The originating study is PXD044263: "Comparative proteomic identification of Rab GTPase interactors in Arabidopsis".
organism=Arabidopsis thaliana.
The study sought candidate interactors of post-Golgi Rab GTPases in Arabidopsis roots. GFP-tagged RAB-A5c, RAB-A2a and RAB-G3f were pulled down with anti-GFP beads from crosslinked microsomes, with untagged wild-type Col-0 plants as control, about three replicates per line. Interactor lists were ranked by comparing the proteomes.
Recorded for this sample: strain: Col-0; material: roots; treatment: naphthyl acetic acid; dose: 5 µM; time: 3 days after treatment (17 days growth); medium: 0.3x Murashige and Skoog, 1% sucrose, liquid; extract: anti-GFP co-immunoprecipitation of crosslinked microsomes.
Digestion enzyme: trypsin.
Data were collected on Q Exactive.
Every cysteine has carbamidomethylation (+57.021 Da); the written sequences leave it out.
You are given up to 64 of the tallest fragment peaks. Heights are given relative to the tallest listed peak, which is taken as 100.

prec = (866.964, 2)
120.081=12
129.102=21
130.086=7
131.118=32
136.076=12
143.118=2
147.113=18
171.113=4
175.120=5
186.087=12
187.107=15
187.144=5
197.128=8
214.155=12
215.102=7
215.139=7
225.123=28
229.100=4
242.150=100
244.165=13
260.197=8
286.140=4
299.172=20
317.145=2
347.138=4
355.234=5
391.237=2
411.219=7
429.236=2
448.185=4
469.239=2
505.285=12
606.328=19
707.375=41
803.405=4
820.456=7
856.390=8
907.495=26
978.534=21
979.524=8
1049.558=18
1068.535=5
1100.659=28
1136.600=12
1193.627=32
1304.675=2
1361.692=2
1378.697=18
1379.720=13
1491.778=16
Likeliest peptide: IQLGQGSAASITTNMLK, almost certain, 99%
Calculated mass: 1731.9189 Da
Intensity explained: 73%
Stretches of unproven order: I1-Q2, G4-Q5
Peak identities:
120.081=12 <unassigned>
129.102=21 <y1-H2O>
130.086=7 <y1-NH3>
131.118=32 <unassigned>
136.076=12 <unassigned>
143.118=2 <int. LG-CO>
147.113=18 <y1>
171.113=4 <int. LG>
175.120=5 <unassigned>
186.087=12 <int. GQ>
187.107=15 <unassigned>
187.144=5 <int. IT-CO>
197.128=8 <int. IT-H2O>
214.155=12 <a2>
215.102=7 <unassigned>
215.139=7 <int. IT>
225.123=28 <b2-NH3>
229.100=4 <unassigned>
242.150=100 <b2>
244.165=13 <unassigned>
260.197=8 <y2>
286.140=4 <unassigned>
299.172=20 <int. QLG>
317.145=2 <int. TTN>
347.138=4 <int. TNM>
355.234=5 <b3>
391.237=2 <y3>
411.219=7 <unassigned>
429.236=2 <unassigned>
448.185=4 <int. TTNM>
469.239=2 <unassigned>
505.285=12 <y4>
606.328=19 <y5>
707.375=41 <y6>
803.405=4 <unassigned>
820.456=7 <y7>
856.390=8 <unassigned>
907.495=26 <y8>
978.534=21 <y9>
979.524=8 <unassigned>
1049.558=18 <y10>
1068.535=5 <unassigned>
1100.659=28 <unassigned>
1136.600=12 <y11>
1193.627=32 <y12>
1304.675=2 <unassigned>
1361.692=2 <unassigned>
1378.697=18 <y14>
1379.720=13 <unassigned>
1491.778=16 <y15>